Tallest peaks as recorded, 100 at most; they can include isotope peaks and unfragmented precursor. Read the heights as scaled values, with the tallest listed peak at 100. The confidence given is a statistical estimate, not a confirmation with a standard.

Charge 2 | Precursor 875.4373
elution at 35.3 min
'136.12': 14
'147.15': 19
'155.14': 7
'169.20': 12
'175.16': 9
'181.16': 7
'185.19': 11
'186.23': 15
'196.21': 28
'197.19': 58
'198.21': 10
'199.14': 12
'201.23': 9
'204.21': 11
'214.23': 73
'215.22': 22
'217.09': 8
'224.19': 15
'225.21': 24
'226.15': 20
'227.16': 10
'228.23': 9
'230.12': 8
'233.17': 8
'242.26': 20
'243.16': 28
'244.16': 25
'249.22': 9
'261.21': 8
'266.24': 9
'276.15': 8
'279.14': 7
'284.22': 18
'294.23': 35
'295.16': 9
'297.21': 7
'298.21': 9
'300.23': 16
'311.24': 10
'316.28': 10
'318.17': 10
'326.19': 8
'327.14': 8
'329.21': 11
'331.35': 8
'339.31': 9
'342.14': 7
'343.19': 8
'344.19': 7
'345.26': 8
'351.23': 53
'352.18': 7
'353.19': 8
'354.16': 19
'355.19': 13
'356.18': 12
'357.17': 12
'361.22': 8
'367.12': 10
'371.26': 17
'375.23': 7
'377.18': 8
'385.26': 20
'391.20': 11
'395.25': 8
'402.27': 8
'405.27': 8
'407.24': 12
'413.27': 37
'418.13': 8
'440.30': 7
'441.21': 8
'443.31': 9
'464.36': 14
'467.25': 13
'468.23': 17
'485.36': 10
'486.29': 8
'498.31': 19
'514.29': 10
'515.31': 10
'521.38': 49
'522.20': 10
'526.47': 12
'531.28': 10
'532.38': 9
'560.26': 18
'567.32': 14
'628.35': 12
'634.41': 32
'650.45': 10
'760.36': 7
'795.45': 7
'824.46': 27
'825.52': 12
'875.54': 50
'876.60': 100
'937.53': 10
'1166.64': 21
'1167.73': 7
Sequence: QIENVNDISSENLFK - confident
Formula: C75H120N20O28 | Monoisotopic mass: 1748.8581 Da | Precursor mass error: +1.1 ppm | Organism: Apis mellifera | Residues the ladder does not order: Q1-I2, N6-D7
Peak annotations: 147.15 [y1], 214.23 [a2], 224.19 [b2-H2O], 225.21 [b2-NH3], 242.26 [b2], 294.23 [y2], 343.19 [a3], 353.19 [b3-H2O], 354.16 [b3-NH3], 371.26 [b3], 407.24 [y3], 467.25 [b4-H2O], 468.23 [b4-NH3], 485.36 [b4], 521.38 [y4], 522.20 [y4 M+1], 567.32 [b5-NH3], 650.45 [y5], 795.45 [b7-H2O], 824.46 [y7], 825.52 [y7 M+1], 937.53 [y8], 1166.64 [y10], 1167.73 [y10 M+1]

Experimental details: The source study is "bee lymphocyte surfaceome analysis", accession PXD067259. Sampled organism(s): Apis mellifera. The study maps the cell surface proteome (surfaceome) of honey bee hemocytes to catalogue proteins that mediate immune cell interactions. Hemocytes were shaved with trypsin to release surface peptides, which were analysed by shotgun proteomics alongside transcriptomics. The sample: material: hemocytes; extract: cell-surface tryptic shaving peptides. Proteolysis: trypsin. Fragmentation by HCD; spectra measured on Orbitrap Exploris 240. Expect fragment mass errors of up to 0.5 m/z.